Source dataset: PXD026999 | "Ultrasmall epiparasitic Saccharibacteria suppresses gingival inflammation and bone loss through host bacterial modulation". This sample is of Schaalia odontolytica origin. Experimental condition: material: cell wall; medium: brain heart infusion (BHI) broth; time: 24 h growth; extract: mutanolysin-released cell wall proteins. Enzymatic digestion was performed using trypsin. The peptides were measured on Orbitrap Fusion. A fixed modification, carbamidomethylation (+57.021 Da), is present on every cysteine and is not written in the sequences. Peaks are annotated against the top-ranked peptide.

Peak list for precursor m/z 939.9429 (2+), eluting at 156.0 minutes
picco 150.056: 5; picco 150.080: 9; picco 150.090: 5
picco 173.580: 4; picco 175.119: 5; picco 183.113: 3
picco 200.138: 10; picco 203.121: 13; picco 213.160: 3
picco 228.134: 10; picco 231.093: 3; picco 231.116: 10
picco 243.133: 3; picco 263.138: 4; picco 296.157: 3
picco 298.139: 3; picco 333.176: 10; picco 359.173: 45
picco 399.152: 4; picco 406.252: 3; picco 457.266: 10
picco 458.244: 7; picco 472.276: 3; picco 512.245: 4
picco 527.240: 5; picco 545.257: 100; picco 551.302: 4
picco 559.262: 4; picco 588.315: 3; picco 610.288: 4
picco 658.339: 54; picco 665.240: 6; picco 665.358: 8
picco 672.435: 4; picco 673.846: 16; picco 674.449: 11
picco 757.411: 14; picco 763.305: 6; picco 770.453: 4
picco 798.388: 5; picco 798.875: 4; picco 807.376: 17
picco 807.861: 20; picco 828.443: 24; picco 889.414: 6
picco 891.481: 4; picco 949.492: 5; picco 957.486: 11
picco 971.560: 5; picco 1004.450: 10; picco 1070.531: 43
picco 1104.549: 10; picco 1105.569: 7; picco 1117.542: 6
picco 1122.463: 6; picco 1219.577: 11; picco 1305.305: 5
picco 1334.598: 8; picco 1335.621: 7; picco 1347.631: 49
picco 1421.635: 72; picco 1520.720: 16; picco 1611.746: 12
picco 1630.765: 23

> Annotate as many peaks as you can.
y3 +GEK 333.18
y5 +PD 545.26
y6 +L 658.34
y7 +V 757.41
y8 +A 828.44
y9 +E 957.49
y10 +F 1104.55
y11 +D 1219.58
y11(2+) 610.29
y12 +D 1334.60
y13 +S 1421.64
y14 +V 1520.72
b2 +MV 231.12
b3 +Q 359.17
b4 +V 458.24
b10 1122.46
y5-18 527.24
y15-18 1630.77
a2 203.12
internal-VQ-28 200.14
internal-VL 213.16
internal-VQ 228.13
internal-PDGE 399.15

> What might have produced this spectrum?
MVQVSDDFEAVLPDGEK
P(correct): 99%

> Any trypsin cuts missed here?
Missed sites: 0.